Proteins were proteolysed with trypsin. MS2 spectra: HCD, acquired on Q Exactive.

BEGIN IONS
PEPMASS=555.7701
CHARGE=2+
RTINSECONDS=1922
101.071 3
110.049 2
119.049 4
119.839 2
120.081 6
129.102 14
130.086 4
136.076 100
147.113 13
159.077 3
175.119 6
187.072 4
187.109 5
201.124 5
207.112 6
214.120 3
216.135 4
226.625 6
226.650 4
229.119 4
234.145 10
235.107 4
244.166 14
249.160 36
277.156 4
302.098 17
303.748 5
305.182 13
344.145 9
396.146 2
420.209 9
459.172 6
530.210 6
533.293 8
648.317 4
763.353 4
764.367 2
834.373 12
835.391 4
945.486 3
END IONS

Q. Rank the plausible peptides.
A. LYADDLDASK, 99%

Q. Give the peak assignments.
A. y1-18 (129.10), y1-17 (130.09), imm Y (136.08), y1 (147.11), int(AS) (159.08), int(AD) (187.07), int(DL-28) (201.12), int(YA-28) (207.11), y2-18 (216.14), int(DL) (229.12), y2 (234.15), int(YA) (235.11), a2 (249.16), b2 (277.16), int(ADD) (302.10), y3 (305.18), int(DDL) (344.15), y4 (420.21), int(DDLD) (459.17), y5 (533.29), y6 (648.32), y7 (763.35)

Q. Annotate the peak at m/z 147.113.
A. mz=147.113; ion=y1; description=the last residue (K), charge 1+

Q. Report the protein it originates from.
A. SD07650p (Argl, Q960C6), residues 71 to 80; the same sequence is also encoded elsewhere (other genes: 2).